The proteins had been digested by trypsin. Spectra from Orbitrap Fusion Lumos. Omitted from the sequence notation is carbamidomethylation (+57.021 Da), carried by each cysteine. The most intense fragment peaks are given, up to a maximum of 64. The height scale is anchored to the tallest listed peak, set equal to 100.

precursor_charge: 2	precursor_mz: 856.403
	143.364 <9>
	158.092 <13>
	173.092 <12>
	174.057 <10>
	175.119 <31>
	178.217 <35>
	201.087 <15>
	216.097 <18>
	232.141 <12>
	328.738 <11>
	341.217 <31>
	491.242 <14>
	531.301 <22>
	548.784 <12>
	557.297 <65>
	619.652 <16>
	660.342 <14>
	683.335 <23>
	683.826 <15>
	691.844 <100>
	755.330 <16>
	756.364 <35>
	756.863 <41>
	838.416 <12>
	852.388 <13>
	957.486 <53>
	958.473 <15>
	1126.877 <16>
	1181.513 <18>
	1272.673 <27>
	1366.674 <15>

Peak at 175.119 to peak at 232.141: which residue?
The gap equals 57.022 and corresponds to glycine (G), which has a residue mass of 57.021.

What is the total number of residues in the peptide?
15 residues in total.

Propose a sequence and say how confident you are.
{"AEEPGDRPAEEWLGR": "99%"}

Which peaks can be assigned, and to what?
158.092 [y1-17]; 173.092 [a2]; 175.119 [y1]; 201.087 [b2]; 232.141 [y2]; 531.301 [y4]; 548.784 [y9-17^2]; 557.297 [y9^2]; 660.342 [y5]; 683.335 [y12-17^2]; 691.844 [y12^2]; 755.330 [b7]; 756.364 [y13^2]; 756.863 [y13^2 iso1]; 852.388 [b8]; 957.486 [y8]; 1181.513 [b11]

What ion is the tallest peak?
Ion y12^2 is the peak at m/z 691.844: the last 12 residues (PGDRPAEEWLGR), charge 2+.

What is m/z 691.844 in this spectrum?
m/z 691.844 is identified as y12^2, representing the last 12 residues (PGDRPAEEWLGR), charge 2+.